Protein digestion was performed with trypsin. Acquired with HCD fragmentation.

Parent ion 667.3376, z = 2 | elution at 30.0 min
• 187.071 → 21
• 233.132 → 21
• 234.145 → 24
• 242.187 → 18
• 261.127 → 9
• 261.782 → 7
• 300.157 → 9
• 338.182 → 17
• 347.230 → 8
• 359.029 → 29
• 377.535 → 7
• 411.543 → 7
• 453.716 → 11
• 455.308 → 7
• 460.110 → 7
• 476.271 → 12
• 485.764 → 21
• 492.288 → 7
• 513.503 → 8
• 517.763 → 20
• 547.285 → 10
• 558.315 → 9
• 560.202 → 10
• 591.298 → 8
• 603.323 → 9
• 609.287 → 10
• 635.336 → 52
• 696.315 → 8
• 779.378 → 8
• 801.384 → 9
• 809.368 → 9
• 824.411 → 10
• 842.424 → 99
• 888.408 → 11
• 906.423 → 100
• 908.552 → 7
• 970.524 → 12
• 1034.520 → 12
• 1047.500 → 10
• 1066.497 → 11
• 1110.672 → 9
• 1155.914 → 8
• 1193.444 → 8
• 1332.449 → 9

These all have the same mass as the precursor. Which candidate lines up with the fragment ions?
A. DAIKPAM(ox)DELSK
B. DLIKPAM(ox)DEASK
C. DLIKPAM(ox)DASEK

The answer is DAIKPAM(ox)DELSK, option A. Per candidate, the matched b and y ions number 11 for A, 1 for B and 0 for C.

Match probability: 0.98
Peaks accounted for: 234.145 = y2 | 347.230 = y3 | 476.271 = y4 | 591.298 = y5 | 809.368 = y7 | 906.423 = y8 | 453.716 = y8(2+) | 1034.520 = y9 | 517.763 = y9(2+) | 187.071 = b2 | 300.157 = b3 | 842.424 = y8-CH4SO | 888.408 = y8-H2O | 970.524 = y9-CH4SO | 485.764 = y9-CH4SO(2+) | 635.336 = precursor-CH4SO(2+) | 560.202 = int. PAM(ox)DE